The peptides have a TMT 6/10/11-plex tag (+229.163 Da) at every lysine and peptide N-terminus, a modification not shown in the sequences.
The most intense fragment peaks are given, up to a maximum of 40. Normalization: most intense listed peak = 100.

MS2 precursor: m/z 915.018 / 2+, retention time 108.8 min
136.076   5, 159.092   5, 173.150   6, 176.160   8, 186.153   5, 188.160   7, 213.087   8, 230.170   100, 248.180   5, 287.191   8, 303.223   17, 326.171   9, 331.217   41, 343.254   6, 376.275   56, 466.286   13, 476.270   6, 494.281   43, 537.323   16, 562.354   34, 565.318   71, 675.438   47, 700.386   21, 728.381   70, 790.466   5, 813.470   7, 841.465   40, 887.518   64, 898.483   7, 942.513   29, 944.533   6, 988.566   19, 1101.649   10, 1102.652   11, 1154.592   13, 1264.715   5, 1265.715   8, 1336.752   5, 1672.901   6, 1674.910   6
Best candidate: TYAYLTPDLWK
Assignment confidence: 99%
Calculated monoisotopic mass: 1828.0177 Da; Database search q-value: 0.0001; Protein match: Small ribosomal subunit protein uS5 (RpS2, P31009); Protein positions: 230-240; Residues the ladder does not order: none
Ion assignments: 136.076 is immonium Y; 159.092 is immonium W; 213.087 is internal PD; 230.170 is tag ion; 303.223 is a1; 326.171 is internal PDL; 331.217 is b1; 376.275 is y1; 466.286 is a2; 476.270 is b2-H2O; 494.281 is b2; 537.323 is a3; 562.354 is y2; 565.318 is b3; 675.438 is y3; 700.386 is a4; 728.381 is b4; 790.466 is y4; 813.470 is a5; 841.465 is b5; 887.518 is y5; 942.513 is b6; 988.566 is y6; 1101.649 is y7; 1102.652 is y7 M+1; 1154.592 is b8; 1264.715 is y8

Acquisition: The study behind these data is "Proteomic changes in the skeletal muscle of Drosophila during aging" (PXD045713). The sample analysed here came from Drosophila melanogaster. Conditions of this sample: run type: fraction series; strain: w1118; material: thorax (skeletal muscle), male; mixed conditions: age 1 week and 8 weeks; fraction: 6. Digested with trypsin. Acquisition: HCD on Orbitrap Fusion.